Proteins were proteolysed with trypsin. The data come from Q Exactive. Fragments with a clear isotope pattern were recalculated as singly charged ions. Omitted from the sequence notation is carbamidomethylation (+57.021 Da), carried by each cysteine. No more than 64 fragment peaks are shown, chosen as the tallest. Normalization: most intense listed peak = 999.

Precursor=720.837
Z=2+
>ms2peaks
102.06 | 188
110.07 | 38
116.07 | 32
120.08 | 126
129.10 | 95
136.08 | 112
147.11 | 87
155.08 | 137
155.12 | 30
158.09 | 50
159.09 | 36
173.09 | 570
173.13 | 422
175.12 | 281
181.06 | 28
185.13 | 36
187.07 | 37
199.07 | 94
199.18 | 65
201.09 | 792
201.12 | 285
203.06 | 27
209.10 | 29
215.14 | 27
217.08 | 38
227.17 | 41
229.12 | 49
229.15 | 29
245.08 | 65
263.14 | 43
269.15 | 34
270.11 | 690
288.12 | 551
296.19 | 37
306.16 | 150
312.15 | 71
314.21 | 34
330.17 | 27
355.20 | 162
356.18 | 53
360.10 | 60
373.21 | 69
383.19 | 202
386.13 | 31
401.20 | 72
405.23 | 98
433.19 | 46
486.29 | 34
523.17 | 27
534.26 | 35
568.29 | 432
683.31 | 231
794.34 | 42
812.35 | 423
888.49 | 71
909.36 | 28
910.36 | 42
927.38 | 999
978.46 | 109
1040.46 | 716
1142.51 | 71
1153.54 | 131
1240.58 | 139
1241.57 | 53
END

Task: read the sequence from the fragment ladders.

The precursor appears at m/z 720.837 with charge 2+; its neutral mass is 1439.659 Da.

y-ion series, C-terminus onward, starting at 19.018 (water plus a proton):
y1 175.12: +156.10 = R
y2 306.16: +131.04 = M
y3 405.23: +99.07 = V
y4 568.29: +163.06 = Y
y5 683.31: +115.02 = D
y6 812.35: +129.04 = E
y7 927.38: +115.03 = D
y8 1040.46: +113.08 = L/I
y9 1153.54: +113.08 = L/I
y10 1240.58: +87.04 = S
Gap between the last y ion and the whole peptide (MH+): 200.09 = a gap that fits A + E (order open)

The b-ion series, read from the N-terminus, with a start of 1.007 (one proton):
b2 201.09: +200.08 = a gap that fits A + E (order open)
b3 288.12: +87.03 = S
b4 401.20: +113.08 = L/I

What the steps support is {200.08}SLLDEDYVMR; they leave the rest open. Read L as L or I.

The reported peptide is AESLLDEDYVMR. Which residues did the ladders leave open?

200.08 Da is AE, whose residues add up to 200.080.
The whole peptide comes to 1439.660 Da, against 1439.659 measured.

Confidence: 99%
Fragment matches: 927.38 is y7, 201.09 is b2, 1040.46 is y8, 270.11 is b3-H2O, 173.09 is a2, 288.12 is b3, 568.29 is y4, 812.35 is y6, 173.13 is internal-SL-CO, 201.12 is internal-SL, 175.12 is y1, 683.31 is y5, 383.19 is b4-H2O, 102.06 is immonium E, 306.16 is y2, 1240.58 is y10, 1153.54 is y9, 136.08 is immonium Y, 405.23 is y3, 199.07 is internal-ES-H2O, 401.20 is b4, 312.15 is internal-ESL-H2O, 373.21 is a4, 199.18 is internal-LL-CO, 245.08 is internal-DE, 360.10 is internal-DED, 158.09 is y1-NH3, 229.12 is internal-LD, 263.14 is internal-YV, 910.36 is y7-NH3, 794.34 is y6-H2O, 227.17 is internal-LL, 217.08 is internal-ES, 296.19 is internal-SLL-H2O, 314.21 is internal-SLL, 909.36 is y7-H2O, 523.17 is internal-DEDY, 330.17 is internal-ESL